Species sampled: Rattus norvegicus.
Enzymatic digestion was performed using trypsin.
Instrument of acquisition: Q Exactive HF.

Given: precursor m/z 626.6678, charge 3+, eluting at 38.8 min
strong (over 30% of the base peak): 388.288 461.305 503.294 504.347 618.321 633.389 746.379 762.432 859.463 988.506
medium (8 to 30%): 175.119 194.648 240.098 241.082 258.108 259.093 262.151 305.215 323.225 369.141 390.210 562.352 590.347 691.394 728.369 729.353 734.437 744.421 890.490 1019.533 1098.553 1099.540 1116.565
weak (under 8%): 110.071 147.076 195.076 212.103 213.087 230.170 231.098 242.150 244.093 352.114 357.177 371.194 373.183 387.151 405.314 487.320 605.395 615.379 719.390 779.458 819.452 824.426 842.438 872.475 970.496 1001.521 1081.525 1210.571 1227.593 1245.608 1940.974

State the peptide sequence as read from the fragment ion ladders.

The precursor sits at m/z 626.6678 with charge 3+, so the neutral mass is 1876.982 Da.

Start at 19.018 (water plus a proton) and follow the y series from the C-terminus:
y1 175.119: +156.101 = R
y2 262.151: +87.032 = S
y3 390.210: +128.059 = Q
y4 503.294: +113.084 = L/I
y5 618.321: +115.027 = D
y6 746.379: +128.058 = Q
y7 859.463: +113.084 = L/I
y8 988.506: +129.043 = E
y9 1116.565: +128.059 = Q
y10 1245.608: +129.043 = E
Delta (MH+ - last y): 632.38 = a gap that this step does not resolve

For the b series, read from the N-terminus and start from a proton (1.007):
b2 504.347: +503.340 = possibly A + K(+304.21) (order not shown)
b3 633.389: +129.042 = E
b4 762.432: +129.043 = E
b5 890.490: +128.058 = Q
b6 1019.533: +129.043 = E

These singly charged ions give only part of the sequence: (503.340 Da)EEQELQDLQSR. L is written for L/I.

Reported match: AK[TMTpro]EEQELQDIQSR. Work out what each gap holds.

503.340 = AK[TMTpro] (calculated 503.339)
Calculated mass 1876.982 Da; observed 1876.982 Da.

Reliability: high
Annotated peaks: {"175.119": "y1", "231.098": "EE-CO internal", "240.098": "EQ-H2O internal", "241.082": "EE-H2O internal", "242.150": "LQ internal", "244.093": "QD internal", "258.108": "EQ internal", "259.093": "EE internal", "262.151": "y2", "305.215": "whole tag", "357.177": "LQD internal", "369.141": "EEQ-H2O internal", "371.194": "QEL internal", "373.183": "y3-NH3", "387.151": "EEQ internal", "390.210": "y3", "487.320": "b2-NH3", "503.294": "y4", "504.347": "b2", "562.352": "K[TMTpro]E internal", "605.395": "a3", "615.379": "b3-H2O", "618.321": "y5", "633.389": "b3", "691.394": "K[TMTpro]EE internal", "728.369": "y6-H2O", "729.353": "y6-NH3", "734.437": "a4", "744.421": "b4-H2O", "746.379": "y6", "762.432": "b4", "819.452": "K[TMTpro]EEQ internal", "842.438": "y7-NH3", "859.463": "y7", "872.475": "b5-H2O", "890.490": "b5", "970.496": "y8-H2O", "988.506": "y8", "1001.521": "b6-H2O", "1019.533": "b6", "1098.553": "y9-H2O", "1099.540": "y9-NH3", "1116.565": "y9", "1227.593": "y10-H2O", "1245.608": "y10"}